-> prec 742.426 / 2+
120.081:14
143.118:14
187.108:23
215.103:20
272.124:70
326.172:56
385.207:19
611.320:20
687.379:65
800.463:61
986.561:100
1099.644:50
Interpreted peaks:
mz,ion
187.108,a2
215.103,b2
272.124,b3
385.207,b4
687.379,y7
800.463,y8
986.561,y10
1099.644,y11
Rank 1: DVGLISVLGAVDAVR (0.90)
Modifications: none | Formula: C65H114N18O21 | Calculated mass: 1482.8406 Da | Matched intensity: 80% | Bonds covered: 6 of 14

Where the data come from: Taxon: Microbacterium sp. Digest: trypsin. Instrument = Q Exactive HF.